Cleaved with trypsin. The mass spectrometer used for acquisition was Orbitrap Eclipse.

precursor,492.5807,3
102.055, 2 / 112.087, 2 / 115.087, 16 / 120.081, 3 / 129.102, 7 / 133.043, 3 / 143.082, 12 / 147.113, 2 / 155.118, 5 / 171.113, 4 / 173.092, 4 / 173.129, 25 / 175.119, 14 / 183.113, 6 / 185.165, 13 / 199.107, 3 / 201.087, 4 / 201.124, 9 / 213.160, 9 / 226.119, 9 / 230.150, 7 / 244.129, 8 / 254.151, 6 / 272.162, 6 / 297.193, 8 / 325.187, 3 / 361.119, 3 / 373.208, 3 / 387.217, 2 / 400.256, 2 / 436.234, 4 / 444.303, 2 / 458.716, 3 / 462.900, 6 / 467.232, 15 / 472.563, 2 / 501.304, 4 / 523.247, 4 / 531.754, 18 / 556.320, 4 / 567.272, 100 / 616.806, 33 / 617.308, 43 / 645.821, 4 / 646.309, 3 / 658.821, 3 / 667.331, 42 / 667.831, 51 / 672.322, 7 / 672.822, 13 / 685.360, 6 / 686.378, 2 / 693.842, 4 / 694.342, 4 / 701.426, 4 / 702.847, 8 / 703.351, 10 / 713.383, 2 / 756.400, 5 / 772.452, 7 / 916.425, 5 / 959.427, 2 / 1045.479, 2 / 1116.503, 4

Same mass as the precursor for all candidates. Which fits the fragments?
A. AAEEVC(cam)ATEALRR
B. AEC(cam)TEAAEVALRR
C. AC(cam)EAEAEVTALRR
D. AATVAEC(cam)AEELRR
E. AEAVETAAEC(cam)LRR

D

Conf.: very strong, 99%
Fragment assignments: 175.119 (y1) | 444.303 (y3) | 387.217 (y6^2) | 467.232 (y7^2) | 531.754 (y8^2) | 567.272 (y9^2) | 616.806 (y10^2) | 667.331 (y11^2) | 702.847 (y12^2) | 143.082 (b2) | 244.129 (b3) | 556.320 (y4-17) | 685.360 (y5-17) | 756.400 (y6-17) | 916.425 (y7-17) | 458.716 (y7-17^2) | 1045.479 (y8-17) | 1116.503 (y9-17) | 658.821 (y11-17^2) | 693.842 (y12-18^2) | 694.342 (y12-17^2) | 226.119 (b3-18) | 325.187 (b4-18) | 115.087 (a2) | 171.113 (int(VA)) | 173.092 (int(AT)) | 173.129 (int(TV-28)) | 183.113 (int(TV-18)) | 201.087 (int(AE)) | 201.124 (int(TV)) | 254.151 (int(ATV-18)) | 272.162 (int(ATV)) | 361.119 (int(AEC(cam))) | 102.055 (Imm-E) | 112.087 (Imm-R-17) | 133.043 (Imm-C(cam)) | 617.308 (y10^2 M+1) | 667.831 (y11^2 M+1) | 703.351 (y12^2 M+1)